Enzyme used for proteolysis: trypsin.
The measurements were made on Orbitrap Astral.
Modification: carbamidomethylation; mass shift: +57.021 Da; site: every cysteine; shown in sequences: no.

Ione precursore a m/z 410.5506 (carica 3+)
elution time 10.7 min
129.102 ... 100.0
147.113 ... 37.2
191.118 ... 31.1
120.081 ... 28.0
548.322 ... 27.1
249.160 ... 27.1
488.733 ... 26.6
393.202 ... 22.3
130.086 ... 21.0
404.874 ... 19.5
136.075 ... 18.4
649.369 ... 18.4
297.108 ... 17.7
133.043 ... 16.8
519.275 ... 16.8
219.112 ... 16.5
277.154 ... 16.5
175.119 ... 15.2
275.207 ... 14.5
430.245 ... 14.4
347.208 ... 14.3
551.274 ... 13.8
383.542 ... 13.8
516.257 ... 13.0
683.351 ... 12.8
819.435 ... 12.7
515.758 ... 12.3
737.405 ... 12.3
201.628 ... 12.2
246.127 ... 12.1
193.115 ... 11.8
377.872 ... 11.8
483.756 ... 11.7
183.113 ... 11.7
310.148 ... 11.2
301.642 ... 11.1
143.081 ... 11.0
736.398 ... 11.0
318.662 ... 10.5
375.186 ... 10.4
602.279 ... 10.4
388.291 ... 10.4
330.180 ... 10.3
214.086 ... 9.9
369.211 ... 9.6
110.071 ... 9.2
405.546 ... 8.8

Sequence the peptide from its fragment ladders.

The precursor appears at m/z 410.5506 with charge 3+; its neutral mass is 1228.630 Da.

The y ladder begins at 19.018 (water plus a proton) and is read from the C-terminus:
y1 147.113: +128.095 = K
y2 275.207: +128.094 = K
y3 388.291: +113.084 = L/I
y4 548.322: +160.031 = C(+57.02)
y5 649.369: +101.047 = T
y6 736.398: +87.029 = S
Remainder from the last y ion to MH+: 493.24 = a gap, not read here

That gives <gap 493.24>STCLKK; these steps do not settle the rest. L stands for leucine or isoleucine, which have the same mass.

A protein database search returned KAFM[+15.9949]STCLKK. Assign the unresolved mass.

493.24 Da is KAFM[+15.9949], whose residues add up to 493.236.
Its calculated mass is 1228.631 Da, and the precursor gives 1228.630.

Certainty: very strong, 99%
Peaks accounted for: 147.113: y1 | 275.207: y2 | 388.291: y3 | 548.322: y4 | 649.369: y5 | 736.398: y6 | 515.758: y8++ | 551.274: y9++ | 347.208: b3 | 129.102: y1-H2O | 130.086: y1-NH3 | 819.435: y7-CH4SO | 483.756: y8-CH4SO++ | 519.275: y9-CH4SO++ | 183.113: b2-NH3 | 330.180: b3-NH3 | 430.245: b4-CH4SO | 404.874: p-NH3+++ | 120.081: Imm-F | 133.043: Imm-C(cam) | 516.257: y8++ iso1